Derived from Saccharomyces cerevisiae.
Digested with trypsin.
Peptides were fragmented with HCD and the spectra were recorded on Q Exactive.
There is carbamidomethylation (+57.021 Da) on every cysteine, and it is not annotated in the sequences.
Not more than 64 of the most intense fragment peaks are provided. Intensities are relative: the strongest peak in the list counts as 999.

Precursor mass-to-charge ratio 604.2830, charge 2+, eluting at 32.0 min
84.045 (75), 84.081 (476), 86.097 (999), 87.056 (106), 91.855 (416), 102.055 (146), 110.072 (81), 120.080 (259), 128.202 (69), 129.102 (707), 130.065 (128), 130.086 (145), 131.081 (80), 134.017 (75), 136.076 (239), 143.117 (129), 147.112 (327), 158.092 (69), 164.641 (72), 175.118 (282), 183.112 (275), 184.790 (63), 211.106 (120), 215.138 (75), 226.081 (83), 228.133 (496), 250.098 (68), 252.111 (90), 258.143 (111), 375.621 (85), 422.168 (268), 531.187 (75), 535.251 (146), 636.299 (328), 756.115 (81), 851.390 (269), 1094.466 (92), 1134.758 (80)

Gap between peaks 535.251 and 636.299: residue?
Peak-to-peak difference 101.048; matches threonine (T), residue mass 101.048.

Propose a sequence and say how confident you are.
- LNESQTLCDK (very high, 99%)

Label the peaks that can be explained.
84.045 → imm. E-H2O
84.081 → imm. K-NH3
86.097 → imm. L/I
87.056 → imm. N
102.055 → imm. E
129.102 → y1-H2O
130.086 → y1-NH3
147.112 → y1
211.106 → b2-NH3
215.138 → TL internal
228.133 → b2
422.168 → y3
535.251 → y4
636.299 → y5
851.390 → y7
1094.466 → y9

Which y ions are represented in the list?
y1, y3, y4, y5, y7 and y9.

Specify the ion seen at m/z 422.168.
The peak at m/z 422.168 is the ion y3, which here means the last 3 residues (CDK), charge 1+.